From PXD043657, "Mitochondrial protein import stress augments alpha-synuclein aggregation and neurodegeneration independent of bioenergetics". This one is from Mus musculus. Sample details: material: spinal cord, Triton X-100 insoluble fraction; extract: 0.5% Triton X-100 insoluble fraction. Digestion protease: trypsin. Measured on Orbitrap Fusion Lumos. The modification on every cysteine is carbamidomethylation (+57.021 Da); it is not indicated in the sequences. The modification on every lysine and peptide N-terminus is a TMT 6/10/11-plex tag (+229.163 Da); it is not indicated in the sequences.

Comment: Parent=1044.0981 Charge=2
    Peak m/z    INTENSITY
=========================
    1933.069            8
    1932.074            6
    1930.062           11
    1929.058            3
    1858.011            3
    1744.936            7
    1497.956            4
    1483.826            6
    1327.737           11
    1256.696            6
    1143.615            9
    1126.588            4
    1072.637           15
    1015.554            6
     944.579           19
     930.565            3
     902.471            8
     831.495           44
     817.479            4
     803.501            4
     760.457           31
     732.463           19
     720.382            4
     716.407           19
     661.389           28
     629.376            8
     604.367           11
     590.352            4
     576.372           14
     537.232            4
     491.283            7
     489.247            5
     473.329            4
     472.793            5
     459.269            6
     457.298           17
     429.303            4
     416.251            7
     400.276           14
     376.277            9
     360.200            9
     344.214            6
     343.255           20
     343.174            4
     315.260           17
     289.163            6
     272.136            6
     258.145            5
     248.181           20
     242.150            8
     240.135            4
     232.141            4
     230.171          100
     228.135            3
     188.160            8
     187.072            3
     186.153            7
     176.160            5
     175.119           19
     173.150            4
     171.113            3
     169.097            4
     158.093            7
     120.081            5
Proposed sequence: LGGFGVAIQLGESGLVAGGR (near certain, 99%)
PTMs: only the fixed ones
Chemical formula: C90[13C]4H156N25[15N]O27
Precursor mass error: +3.8 ppm
Intensity explained: 79%
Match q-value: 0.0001
Protein match: Peripheral plasma membrane protein CASK (Cask, O70589)
Species: Mus musculus
Stretches of unproven order: G11-E12, G14-L15
Matched peaks: 230.171 (tag ion), 831.495 (b7), 760.457 (b6), 661.389 (b5), 343.255 (b1), 716.407 (y8), 175.119 (y1), 732.463 (a6), 944.579 (b8), 457.298 (b3), 315.260 (a1), 1072.637 (b9), 576.372 (a4), 400.276 (b2), 1327.737 (y14), 604.367 (b4), 1143.615 (y12), 360.200 (y4), 902.471 (y10), 242.150 (int(IQ)), 629.376 (y7), 1744.936 (y19), 158.093 (y1-NH3), 459.269 (y5), 1015.554 (y11), 289.163 (y3), 272.136 (y3-NH3), 1256.696 (y13), 1483.826 (y16), 120.081 (imm. F), 258.145 (int(SGL)), 343.174 (y4-NH3), 429.303 (a3), 803.501 (a7), 232.141 (y2), 240.135 (int(SGL-H2O)), 1126.588 (y12-NH3), 187.072 (int(GE)), 228.135 (int(GVA)), 171.113 (int(VA))